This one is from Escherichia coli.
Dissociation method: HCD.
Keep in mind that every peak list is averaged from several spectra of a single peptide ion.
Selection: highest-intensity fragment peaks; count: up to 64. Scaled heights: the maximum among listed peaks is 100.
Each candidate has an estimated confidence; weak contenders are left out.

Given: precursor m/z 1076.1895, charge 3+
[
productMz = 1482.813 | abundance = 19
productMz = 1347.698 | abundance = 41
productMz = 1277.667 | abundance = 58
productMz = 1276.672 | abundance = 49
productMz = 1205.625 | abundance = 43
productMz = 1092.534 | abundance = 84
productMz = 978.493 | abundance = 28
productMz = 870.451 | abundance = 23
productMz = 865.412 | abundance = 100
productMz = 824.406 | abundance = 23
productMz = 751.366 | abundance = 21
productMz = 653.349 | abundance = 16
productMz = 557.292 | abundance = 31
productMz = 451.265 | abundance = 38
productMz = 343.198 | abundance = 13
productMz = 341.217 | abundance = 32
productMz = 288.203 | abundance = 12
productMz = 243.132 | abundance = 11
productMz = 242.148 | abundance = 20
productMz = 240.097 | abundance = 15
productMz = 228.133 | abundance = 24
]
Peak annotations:
* 288.203 = y2+ +LR
* 451.265 = y3+ +Y
* 751.366 = y6+ +AND
* 865.412 = y7+ +N
* 978.493 = y8+ +I
* 1092.534 = y9+ +N
* 1205.625 = y10+ +L
* 1276.672 = y11+ +A
* 1347.698 = y12+ +A
* 242.148 = b2+ +QL
* 343.198 = b3+ +T
* 557.292 = b5+ +DV
* 870.451 = b8+ +LAE
* 653.349 = b6-NH3+
* 228.133 = int(LN)
* 341.217 = int(LNI)
* 1277.667 = y11+ 13C
Peptide: QLTDVLAEFEQ[Deamidated]EAEQFAALNINANDYLR [0.50]; alternatively QLTDVLAEFEQEAEQ[Deamidated]FAALNINANDYLR [0.40]
The fragments leave the site open.